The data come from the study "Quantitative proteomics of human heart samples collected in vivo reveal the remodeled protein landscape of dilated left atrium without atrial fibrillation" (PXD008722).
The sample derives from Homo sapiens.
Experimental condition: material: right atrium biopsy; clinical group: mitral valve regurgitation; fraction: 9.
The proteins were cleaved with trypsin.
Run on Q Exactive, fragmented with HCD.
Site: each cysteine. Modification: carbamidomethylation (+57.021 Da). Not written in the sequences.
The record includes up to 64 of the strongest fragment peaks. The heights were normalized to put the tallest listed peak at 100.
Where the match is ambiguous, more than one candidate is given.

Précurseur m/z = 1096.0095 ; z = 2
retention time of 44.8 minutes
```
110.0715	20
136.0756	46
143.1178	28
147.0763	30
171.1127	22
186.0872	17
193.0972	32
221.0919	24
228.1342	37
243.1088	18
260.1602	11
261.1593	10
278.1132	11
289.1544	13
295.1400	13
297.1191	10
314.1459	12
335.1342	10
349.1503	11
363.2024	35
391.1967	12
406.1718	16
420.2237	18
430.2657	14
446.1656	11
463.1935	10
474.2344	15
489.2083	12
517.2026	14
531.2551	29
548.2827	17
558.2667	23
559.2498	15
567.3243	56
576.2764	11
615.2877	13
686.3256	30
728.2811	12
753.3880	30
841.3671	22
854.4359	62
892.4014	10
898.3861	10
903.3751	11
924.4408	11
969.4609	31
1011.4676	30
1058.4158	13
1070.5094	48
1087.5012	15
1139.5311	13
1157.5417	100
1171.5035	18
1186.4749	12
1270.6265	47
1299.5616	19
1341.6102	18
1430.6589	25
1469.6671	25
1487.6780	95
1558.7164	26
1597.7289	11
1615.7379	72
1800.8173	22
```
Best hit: GIGYGQGAGCLSTDTGEHLGLQ
How sure: 0.99
Chemical formula: C91H143N27O34S
Calculated mass: 2190.0011 Da
Explained intensity: 79%
Bond coverage: 17 of 21
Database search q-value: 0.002
Taxon: Homo sapiens
Observed mass: 2190.004 Da
Specificity: one end was not made by the enzyme
Order not shown by the fragments: G1-I2, G5-Q6, G16-E17, L19-G20
Identified fragments:
110.0715 → imm(H)
136.0756 → imm(Y)
143.1178 → a2
147.0763 → y1
171.1127 → b2
186.0872 → internal-GQ
193.0972 → internal-GY-28
221.0919 → internal-GY
228.1342 → b3
243.1088 → internal-GQG
260.1602 → y2
278.1132 → internal-GYG
314.1459 → internal-GQGA
349.1503 → internal-YGQ
363.2024 → a4
391.1967 → b4
406.1718 → internal-GYGQ
430.2657 → y4
548.2827 → a6
558.2667 → b6-18
559.2498 → b6-17
567.3243 → y5
576.2764 → b6
615.2877 → b7-18
686.3256 → b8-18
753.3880 → y7
854.4359 → y8
892.4014 → y18-17(2+)
903.3751 → b10-18
969.4609 → y9
1070.5094 → y10
1087.5012 → precursor-17(2+)
1139.5311 → y11-18
1157.5417 → y11
1270.6265 → y12
1430.6589 → y13
1469.6671 → y14-18
1487.6780 → y14
1558.7164 → y15
1597.7289 → y16-18
1615.7379 → y16
1800.8173 → y18